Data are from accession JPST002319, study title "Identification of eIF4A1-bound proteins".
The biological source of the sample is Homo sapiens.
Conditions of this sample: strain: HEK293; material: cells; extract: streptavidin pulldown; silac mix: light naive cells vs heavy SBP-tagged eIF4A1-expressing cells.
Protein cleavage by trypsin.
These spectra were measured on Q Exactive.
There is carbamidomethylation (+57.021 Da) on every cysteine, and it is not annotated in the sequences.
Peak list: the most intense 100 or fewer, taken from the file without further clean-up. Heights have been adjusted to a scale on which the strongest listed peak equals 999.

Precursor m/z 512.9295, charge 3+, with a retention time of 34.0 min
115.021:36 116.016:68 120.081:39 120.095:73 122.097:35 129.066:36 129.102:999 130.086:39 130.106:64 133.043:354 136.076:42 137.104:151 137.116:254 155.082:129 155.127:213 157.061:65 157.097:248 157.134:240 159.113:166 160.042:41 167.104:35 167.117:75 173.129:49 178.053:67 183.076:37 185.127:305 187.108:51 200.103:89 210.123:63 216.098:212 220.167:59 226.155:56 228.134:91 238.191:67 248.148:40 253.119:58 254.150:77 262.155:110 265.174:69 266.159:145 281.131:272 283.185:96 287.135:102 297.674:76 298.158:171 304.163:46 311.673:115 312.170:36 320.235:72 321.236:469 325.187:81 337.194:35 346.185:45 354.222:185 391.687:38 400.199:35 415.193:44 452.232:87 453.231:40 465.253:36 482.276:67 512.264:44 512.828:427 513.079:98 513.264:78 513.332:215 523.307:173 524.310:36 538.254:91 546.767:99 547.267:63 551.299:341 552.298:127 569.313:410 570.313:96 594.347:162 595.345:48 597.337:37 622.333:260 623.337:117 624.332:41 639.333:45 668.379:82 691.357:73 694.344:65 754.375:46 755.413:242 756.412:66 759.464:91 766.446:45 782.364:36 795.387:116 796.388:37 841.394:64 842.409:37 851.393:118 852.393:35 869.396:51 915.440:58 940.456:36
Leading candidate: MR[Label:13C(6)15N(4)]PGVACSVSQAQK[Label:13C(6)15N(2)]
Estimated probability: 99%
Alternative assignments: none close
Modified residues: a heavy SILAC label on R2 and a heavy SILAC label on K14 | Elemental formula: C49[13C]12H107N15[15N]6O20S2 | Explained intensity: 42% | Cleavages seen: 11 of 13 | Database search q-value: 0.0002 | Precursor neutral mass: 1535.767 Da | Order not fixed by the main ion series: M1-R2, P3-G4
Peak identities: immonium C(cam) (133.043), y(1)-H2O (137.116), y(1) (155.127), int. GVA (228.134), int. PGV (254.150), y(2)-H2O (265.174), y(2)-NH3 (266.159), b(2)-NH3 (281.131), y(2) (283.185), int. SQA (287.135), b(2) (298.158), b(6)++ (311.673), int. PGVA (325.187), y(3)-NH3 (337.194), y(3) (354.222), b(7)++ (391.687), int. SQAQ (415.193), b(4) (452.232), b(4) M+1 (453.231), y(4)-NH3 (465.253), y(4) (482.276), a(5) (523.307), a(5) M+1 (524.310), b(5) (551.299), b(5) M+1 (552.298), y(5) (569.313), y(5) M+1 (570.313), b(6) (622.333), b(6) M+1 (623.337), y(6) (668.379), a(7) (754.375), y(7) (755.413), y(7) M+1 (756.412), b(7) (782.364), b(8)-H2O (851.393), b(8)-H2O M+1 (852.393), b(8) (869.396), y(8) (915.440)